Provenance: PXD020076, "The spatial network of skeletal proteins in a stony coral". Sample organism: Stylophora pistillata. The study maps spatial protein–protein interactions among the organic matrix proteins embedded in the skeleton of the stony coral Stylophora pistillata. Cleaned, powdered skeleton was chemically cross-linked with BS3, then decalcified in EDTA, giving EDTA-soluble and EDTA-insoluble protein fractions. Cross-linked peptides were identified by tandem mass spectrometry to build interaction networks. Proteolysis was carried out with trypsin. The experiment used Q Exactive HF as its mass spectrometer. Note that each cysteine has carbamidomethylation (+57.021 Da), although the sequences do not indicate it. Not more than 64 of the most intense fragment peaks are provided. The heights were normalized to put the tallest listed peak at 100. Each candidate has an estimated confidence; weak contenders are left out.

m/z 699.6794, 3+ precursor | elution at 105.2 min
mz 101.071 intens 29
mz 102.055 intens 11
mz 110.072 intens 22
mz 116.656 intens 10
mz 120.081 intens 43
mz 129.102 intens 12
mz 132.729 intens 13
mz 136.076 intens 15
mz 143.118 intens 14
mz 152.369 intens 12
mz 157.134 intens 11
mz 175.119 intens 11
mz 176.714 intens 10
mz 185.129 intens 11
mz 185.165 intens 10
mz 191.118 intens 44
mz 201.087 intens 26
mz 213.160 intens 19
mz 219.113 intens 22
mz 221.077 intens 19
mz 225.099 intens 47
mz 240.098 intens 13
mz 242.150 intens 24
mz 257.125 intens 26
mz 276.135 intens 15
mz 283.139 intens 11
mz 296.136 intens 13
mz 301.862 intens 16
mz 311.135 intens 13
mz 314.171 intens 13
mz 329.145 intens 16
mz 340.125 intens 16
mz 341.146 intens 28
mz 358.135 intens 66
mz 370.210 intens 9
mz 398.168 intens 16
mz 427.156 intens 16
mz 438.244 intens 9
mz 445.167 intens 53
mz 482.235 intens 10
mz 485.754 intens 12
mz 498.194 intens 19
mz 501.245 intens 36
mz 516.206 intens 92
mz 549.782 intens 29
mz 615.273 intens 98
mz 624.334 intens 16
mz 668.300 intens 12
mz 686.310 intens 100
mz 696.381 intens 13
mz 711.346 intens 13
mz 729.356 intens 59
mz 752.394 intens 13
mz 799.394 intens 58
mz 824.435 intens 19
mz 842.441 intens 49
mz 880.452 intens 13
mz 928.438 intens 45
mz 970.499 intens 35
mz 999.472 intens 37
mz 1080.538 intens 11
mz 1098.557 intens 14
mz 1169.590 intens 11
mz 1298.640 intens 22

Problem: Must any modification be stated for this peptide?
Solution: No, there is none to report.

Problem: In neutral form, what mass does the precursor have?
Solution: 2096.016 Da; that is (m/z − 1.00728) times 3.

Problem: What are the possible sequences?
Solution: AFGPGADILQQAELAVASHSD (very strong)

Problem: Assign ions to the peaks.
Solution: [(221.08, "y2 +SD"), (358.14, "y3 +H"), (445.17, "y4 +S"), (516.21, "y5 +A"), (615.27, "y6 +V"), (686.31, "y7 +A"), (799.39, "y8 +L"), (928.44, "y9 +E"), (999.47, "y10 +A"), (219.11, "b2 +AF"), (276.14, "b3 +G"), (501.25, "b6 +PGA"), (729.36, "b8 +DI"), (842.44, "b9 +L"), (970.50, "b10 +Q"), (1098.56, "b11 +Q"), (1169.59, "b12 +A"), (1298.64, "b13 +E"), (340.13, "y3-H2O"), (427.16, "y4-H2O"), (498.19, "y5-H2O"), (668.30, "y7-H2O"), (711.35, "b8-H2O"), (824.44, "b9-H2O"), (1080.54, "b11-H2O"), (191.12, "a2"), (157.13, "internal-LA-CO"), (185.13, "internal-LA"), (201.09, "internal-AE"), (225.10, "internal-SH"), (242.15, "internal-LQ"), (257.13, "internal-QQ"), (283.14, "internal-GPGA"), (296.14, "internal-ASH"), (311.14, "internal-QAE-H2O"), (314.17, "internal-AEL"), (329.15, "internal-QAE"), (341.15, "internal-PGAD"), (370.21, "internal-LQQ"), (101.07, "imm. Q"), (102.06, "imm. E"), (110.07, "imm. H"), (120.08, "imm. F")]

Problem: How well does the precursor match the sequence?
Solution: The m/z should be 699.6798 in theory, so the error is -0.5 ppm.

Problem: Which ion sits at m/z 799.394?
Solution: m/z 799.394 is labelled y8, which refers to the last 8 residues (LAVASHSD), charge 1+.

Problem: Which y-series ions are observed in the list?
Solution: y2, y3, y4, y5, y6, y7, y8, y9 and y10.

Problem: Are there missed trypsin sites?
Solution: None present.